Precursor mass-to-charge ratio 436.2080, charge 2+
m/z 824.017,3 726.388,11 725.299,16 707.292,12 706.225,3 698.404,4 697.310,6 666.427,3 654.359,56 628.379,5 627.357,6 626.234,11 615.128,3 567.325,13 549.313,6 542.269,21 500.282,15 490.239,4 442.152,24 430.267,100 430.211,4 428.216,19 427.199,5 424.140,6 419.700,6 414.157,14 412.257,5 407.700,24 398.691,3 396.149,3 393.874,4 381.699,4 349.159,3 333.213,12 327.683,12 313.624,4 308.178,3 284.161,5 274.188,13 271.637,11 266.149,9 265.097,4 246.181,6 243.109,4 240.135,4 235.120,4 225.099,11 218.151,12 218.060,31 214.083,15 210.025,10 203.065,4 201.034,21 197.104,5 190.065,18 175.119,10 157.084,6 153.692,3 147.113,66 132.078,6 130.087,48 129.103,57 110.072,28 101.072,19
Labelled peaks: 147.113 is y1, 246.181 is y2, 333.213 is y3, 430.267 is y4, 567.325 is y5, 654.359 is y6, 327.683 is y6++, 407.700 is y7++, 218.060 is b2, 442.152 is b4, 626.234 is b6, 313.624 is b6++, 725.299 is b7, 129.103 is y1-H2O, 130.087 is y1-NH3, 412.257 is y4-H2O, 549.313 is y5-H2O, 398.691 is y7-H2O++, 424.140 is b4-H2O, 707.292 is b7-H2O, 190.065 is a2, 414.157 is a4, 697.310 is a7, 427.199 is parent-H2O++, 197.104 is internal SH-CO, 225.099 is internal SH, 235.120 is internal HP, 266.149 is internal PSV-H2O, 284.161 is internal PSV, 110.072 is immonium H
Top candidate: GC[Carbamidomethyl]SHPSVK (high)
Cleavages seen: 7 of 7
Protein: von Willebrand factor (VWF, P04275)
Neutral mass: 870.401 Da

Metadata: Biological source: Homo sapiens. For digestion, trypsin was used. Peptide fragmentation: HCD.